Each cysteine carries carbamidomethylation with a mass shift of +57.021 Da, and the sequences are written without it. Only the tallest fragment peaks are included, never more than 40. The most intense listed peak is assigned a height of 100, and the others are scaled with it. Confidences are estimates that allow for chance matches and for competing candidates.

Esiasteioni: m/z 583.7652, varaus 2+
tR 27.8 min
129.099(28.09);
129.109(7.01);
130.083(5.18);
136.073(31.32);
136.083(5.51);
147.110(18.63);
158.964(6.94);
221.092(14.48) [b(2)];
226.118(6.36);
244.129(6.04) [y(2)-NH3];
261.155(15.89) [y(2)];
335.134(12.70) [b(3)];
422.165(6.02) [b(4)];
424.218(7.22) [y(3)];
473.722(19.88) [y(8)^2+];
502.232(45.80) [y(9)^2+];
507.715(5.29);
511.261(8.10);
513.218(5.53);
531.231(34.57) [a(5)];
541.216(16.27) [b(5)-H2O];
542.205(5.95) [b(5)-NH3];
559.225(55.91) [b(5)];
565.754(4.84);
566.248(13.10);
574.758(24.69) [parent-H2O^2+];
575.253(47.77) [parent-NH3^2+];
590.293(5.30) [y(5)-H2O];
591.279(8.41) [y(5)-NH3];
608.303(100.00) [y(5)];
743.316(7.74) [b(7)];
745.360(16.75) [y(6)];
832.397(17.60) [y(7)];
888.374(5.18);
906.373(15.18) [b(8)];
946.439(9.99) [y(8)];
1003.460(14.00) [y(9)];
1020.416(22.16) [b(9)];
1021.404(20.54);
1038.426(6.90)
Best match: YGNSHPSYNK
Chance of being right: 0.99
Modified residues: none
Chemical formula: C51H71N15O17
Calculated monoisotopic mass: 1165.5152 Da
Mass error: +0.5 ppm
Share of listed intensity explained: 75%
Backbone bonds with an ion: 8 of 9
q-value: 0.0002

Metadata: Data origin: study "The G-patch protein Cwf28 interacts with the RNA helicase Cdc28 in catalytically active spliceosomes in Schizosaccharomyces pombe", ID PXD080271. The sample was sourced from Schizosaccharomyces pombe. Experimental condition: strain: h- cwf28-TAP::KanMX4; genotype: Cwf28 C-terminally TAP-tagged; material: tandem affinity purification eluate from cells; treatment: bait: Cwf28-TAP; medium: YE + 5S, 32 °C; extract: tandem affinity purification, tryptic digest. The sample was digested using trypsin. Peptides were fragmented with HCD and the spectra were recorded on LTQ Orbitrap Elite.